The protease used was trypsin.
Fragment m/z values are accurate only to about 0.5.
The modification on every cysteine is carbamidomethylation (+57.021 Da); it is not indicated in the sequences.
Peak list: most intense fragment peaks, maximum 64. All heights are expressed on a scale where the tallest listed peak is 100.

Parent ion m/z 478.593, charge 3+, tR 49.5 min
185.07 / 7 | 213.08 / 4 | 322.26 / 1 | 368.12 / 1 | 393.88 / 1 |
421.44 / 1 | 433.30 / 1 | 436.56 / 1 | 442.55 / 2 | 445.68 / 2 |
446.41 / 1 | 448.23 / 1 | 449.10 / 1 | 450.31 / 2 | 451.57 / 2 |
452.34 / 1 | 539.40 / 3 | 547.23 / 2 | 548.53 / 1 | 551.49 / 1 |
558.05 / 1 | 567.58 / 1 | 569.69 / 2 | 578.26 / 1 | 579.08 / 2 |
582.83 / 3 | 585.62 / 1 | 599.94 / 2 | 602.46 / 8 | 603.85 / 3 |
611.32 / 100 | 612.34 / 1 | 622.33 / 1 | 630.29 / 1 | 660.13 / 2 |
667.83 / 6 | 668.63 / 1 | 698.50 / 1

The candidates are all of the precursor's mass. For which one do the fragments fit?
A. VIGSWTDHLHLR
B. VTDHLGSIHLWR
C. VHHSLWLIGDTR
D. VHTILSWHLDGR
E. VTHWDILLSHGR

Candidate A. For the b and y ions, the match counts are 8 for A, 3 for B, 3 for C, 4 for D and 6 for E.

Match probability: 0.99
Explained peaks: 611.32 -> y10^2, 602.46 -> y10-H2O^2, 185.07 -> a2, 667.83 -> y11^2, 213.08 -> b2, 539.40 -> y8^2, 582.83 -> y9^2